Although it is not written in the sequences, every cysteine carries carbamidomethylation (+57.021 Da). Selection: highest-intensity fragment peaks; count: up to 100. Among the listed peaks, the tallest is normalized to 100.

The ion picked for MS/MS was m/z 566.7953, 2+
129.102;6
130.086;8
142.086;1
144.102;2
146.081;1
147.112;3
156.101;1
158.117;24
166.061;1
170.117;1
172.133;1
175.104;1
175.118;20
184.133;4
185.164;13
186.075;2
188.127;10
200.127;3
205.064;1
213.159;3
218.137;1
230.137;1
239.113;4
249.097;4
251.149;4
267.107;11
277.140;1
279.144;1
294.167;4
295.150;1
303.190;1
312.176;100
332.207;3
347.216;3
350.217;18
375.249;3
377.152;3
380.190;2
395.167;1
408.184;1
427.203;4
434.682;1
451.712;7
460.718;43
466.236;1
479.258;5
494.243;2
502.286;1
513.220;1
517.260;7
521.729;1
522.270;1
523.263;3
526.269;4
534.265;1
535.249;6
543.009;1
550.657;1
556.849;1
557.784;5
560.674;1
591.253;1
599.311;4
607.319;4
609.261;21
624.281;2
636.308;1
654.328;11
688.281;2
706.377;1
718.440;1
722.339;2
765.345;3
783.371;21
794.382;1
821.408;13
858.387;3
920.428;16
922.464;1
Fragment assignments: 312.176 y2, 460.718 y7 2+, 783.371 y6, 175.118 y1, 350.217 b3, 920.428 y7, 185.164 a2, 821.408 b7, 654.328 y5, 267.107 internal HE, 451.712 y7-H2O 2+, 517.260 y8 2+, 557.784 precursor-H2O 2+, 479.258 b4, 294.167 y2-H2O, 427.203 y3, 607.319 b5, 526.269 y4, 239.113 internal HE-CO, 249.097 internal HE-H2O, 251.149 internal IH, 332.207 b3-H2O, 377.152 internal HEQ-H2O, 213.159 b2, 380.190 internal IHE, 395.167 internal HEQ, 295.150 y2-NH3
Proposed peptides:
1) VIHEQVN[+0.9840]HR - confident
Elemental formula: C48H77N17O15
Calculated monoisotopic mass: 1131.5785 Da
Matched intensity: 69%
Source protein: DNA topoisomerase 2-alpha (TOP2A, P11388)
Species: Homo sapiens
Order not shown by the fragments: none

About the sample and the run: Sample organism: Homo sapiens. Sample details: run type: fraction series; strain: HEK293; material: cells; dose: 1 mg peptide; fraction: 04. Digestion was done with trypsin. The spectra were recorded with HCD fragmentation.